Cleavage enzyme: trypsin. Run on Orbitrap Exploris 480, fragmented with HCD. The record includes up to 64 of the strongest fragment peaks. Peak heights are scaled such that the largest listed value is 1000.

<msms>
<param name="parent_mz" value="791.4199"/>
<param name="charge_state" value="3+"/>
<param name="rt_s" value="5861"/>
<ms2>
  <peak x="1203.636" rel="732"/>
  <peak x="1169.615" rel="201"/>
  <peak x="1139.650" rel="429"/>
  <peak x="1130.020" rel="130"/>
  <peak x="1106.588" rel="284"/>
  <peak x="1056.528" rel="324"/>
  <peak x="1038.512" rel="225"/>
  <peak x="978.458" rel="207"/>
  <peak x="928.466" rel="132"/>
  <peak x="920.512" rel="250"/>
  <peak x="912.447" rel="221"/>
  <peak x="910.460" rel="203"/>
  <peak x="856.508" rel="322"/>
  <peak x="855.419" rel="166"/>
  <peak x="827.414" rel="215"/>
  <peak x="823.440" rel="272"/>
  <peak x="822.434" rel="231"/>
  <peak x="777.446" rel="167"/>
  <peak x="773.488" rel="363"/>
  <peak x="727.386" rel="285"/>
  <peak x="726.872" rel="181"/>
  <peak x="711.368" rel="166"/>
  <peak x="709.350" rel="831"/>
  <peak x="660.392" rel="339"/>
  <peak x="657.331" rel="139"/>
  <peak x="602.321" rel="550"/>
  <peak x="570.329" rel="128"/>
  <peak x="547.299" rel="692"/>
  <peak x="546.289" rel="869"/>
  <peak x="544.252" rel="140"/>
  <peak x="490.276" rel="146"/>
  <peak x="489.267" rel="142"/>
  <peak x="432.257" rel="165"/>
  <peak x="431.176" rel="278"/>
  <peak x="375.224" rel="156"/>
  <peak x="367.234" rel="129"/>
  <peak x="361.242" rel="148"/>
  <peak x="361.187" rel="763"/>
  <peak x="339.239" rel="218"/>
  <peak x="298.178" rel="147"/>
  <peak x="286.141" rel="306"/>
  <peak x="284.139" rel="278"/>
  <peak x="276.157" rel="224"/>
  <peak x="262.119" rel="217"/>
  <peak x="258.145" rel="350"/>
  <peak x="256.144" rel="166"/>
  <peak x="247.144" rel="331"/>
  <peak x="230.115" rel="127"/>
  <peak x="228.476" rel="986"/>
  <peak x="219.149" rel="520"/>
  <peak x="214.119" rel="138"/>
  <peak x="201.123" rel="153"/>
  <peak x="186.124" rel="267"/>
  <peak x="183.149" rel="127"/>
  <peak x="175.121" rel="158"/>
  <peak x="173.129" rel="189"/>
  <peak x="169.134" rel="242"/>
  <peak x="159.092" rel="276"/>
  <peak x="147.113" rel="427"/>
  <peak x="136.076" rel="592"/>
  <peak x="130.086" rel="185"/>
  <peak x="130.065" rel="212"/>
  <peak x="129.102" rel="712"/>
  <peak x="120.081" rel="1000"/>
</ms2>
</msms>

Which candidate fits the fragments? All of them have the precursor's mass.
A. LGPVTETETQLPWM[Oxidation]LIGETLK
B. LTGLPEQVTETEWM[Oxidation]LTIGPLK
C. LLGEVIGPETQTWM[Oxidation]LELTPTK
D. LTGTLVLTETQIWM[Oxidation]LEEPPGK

A = LGPVTETETQLPWM[Oxidation]LIGETLK. Matched b and y ion counts: 14 for A, 4 for B, 1 for C and 1 for D.

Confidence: confident
Peak assignments:
1203.636	y10
129.102	y1-18
547.299	y5
602.321	y10^2
1139.650	y10-64
147.113	y1
773.488	y7
660.392	y6
1056.528	b10
856.508	y8-64
1106.588	y9
431.176	internal PWM[Oxidation]
159.092	immonium W
920.512	y8
1038.512	b10-18
339.239	a4
827.414	b8
910.460	b9-18
1169.615	b11
130.086	y1-17
361.242	y3
298.178	internal PVT
928.466	b9
367.234	b4
570.329	y10-64^2